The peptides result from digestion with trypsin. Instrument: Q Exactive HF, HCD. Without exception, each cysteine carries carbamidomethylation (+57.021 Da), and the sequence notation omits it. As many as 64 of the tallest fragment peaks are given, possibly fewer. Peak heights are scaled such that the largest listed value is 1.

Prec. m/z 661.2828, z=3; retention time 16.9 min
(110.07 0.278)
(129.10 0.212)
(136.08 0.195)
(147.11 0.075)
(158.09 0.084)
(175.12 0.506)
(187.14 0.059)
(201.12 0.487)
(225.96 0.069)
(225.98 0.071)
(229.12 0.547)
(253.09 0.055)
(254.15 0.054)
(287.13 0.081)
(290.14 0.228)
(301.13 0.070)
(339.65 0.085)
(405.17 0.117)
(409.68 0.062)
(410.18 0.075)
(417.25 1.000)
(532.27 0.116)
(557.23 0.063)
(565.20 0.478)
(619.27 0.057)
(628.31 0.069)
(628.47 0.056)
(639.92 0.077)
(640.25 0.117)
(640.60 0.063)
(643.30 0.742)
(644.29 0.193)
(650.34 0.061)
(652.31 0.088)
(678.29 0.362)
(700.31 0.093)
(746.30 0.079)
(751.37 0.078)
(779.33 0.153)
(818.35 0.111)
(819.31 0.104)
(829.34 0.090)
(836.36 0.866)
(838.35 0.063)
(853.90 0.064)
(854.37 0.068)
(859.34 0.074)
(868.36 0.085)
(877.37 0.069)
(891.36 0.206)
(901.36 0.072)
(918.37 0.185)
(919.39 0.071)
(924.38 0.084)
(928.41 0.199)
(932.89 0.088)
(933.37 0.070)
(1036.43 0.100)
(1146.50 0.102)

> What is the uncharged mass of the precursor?
1980.827 Da [(m/z − 1.00728) × 3].

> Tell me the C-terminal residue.
R (arginine).

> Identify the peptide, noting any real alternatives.
VEVYHDGQW(+31.99)GTICDDR
Match confidence: 90%

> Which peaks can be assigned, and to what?
y1 at 175.12, y2 at 290.14, y3 at 405.17, y4 at 565.20, y5 at 678.29, y5^2 at 339.65, y6 at 779.33, y7 at 836.36, y12^2 at 746.30, y14^2 at 877.37, b2 at 229.12, b5 at 628.31, b8 at 928.41, b9 at 1146.50, y1-17 at 158.09, y7-18 at 818.35, y7-18^2 at 409.68, y8-18 at 1036.43, y13-17^2 at 819.31, y14-18^2 at 868.36, y15-18^2 at 932.89, y15-17^2 at 933.37, a2 at 201.12, internal-HD at 253.09, H immonium at 110.07, Y immonium at 136.08

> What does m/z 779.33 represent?
m/z 779.33 corresponds to y6, i.e. the last 6 residues (TICDDR), charge 1+.